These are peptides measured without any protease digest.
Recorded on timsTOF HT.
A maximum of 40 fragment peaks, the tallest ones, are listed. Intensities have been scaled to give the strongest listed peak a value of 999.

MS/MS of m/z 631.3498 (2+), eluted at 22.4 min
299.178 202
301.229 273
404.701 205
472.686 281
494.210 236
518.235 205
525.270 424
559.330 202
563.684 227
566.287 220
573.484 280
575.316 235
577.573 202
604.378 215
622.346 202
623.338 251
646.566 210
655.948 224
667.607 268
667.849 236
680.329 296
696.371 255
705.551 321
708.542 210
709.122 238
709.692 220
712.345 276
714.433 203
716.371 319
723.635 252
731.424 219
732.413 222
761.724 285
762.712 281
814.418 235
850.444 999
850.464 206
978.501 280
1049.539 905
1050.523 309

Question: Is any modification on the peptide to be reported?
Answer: Nope.

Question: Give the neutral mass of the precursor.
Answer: 1260.685 Da, calculated as (m/z − 1.00728) × 2.

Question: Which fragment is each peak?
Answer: y5 (575.32), y7 +FQ (850.44), y8 +Q (978.50), y9 +A (1049.54), y9^2+ (525.27), b5 (559.33), precursor-H2O^2+ (622.35), int(QFQN) (518.24)

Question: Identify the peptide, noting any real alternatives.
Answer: LVAQFQNNSKL 99%

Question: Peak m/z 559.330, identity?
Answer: m/z 559.330 represents b5, namely the first 5 residues (LVAQF), charge 1+.

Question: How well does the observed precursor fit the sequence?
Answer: Against the calculated m/z of 631.3486, the error is +1.9 ppm.